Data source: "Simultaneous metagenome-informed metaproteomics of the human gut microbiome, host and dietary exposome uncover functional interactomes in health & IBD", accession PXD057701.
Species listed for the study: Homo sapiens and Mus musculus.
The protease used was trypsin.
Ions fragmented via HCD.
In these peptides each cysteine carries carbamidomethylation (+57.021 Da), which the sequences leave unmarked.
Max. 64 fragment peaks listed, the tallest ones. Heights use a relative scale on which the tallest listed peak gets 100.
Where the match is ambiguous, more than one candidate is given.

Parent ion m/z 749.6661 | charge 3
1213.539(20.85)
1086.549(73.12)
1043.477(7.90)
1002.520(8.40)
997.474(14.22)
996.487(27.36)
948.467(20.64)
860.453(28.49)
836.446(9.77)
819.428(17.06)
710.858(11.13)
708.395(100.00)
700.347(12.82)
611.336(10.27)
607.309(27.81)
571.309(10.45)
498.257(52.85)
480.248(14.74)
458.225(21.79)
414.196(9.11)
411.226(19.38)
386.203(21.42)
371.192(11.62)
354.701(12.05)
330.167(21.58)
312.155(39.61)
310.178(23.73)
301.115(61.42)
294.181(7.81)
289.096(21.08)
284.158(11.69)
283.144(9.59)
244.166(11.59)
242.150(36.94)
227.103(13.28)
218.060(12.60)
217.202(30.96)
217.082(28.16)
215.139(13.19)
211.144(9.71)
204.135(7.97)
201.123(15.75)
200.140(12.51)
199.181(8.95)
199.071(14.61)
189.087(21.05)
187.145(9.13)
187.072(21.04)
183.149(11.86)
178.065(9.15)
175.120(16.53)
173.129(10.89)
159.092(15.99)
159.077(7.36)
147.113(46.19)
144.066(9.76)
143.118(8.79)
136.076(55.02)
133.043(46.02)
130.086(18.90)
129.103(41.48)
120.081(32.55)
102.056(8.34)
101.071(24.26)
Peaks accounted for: y1 +K 147.11, y2 +Y 310.18, y3 +T 411.23, y4 +S 498.26, y5 +L 611.34, y6 +P 708.40, y6++ 354.70, y7 +Q 836.45, y8 +C 996.49, y10 +GC 1213.54, b2 +DT 217.08, b3 +L 330.17, b4 +Q 458.23, b5 +L 571.31, b6 +E 700.35, y1-H2O 129.10, y1-NH3 130.09, y4-H2O 480.25, y7-NH3 819.43, b2-H2O 199.07, b3-H2O 312.16, a2 189.09, int LS-CO 173.13, int PL-CO 183.15, int TL-CO 187.15, int LS 201.12, int PL 211.14, int TL 215.14, int CG 218.06, int LQ 242.15, int CQ 289.10, int QLE 371.19, Imm-Q 101.07, Imm-E 102.06, Imm-C(cam) 133.04, Imm-Y 136.08
Best match: DTLQLESSCGCCQPLSTYK
Conf.: 0.99
Modified residues: only the fixed ones | Molecular formula: C91H147N25O35S3 | Calculated monoisotopic mass: 2245.9654 Da | Error: +4.9 ppm | Matched intensity: 63% | Bonds covered: 14 of 18 | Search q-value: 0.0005 | From protein: Mucin-6 (Muc6, Q80T03) | Neutral mass: 2245.976 Da | Order not shown by the fragments: D1-T2, S7-C9, G10-C11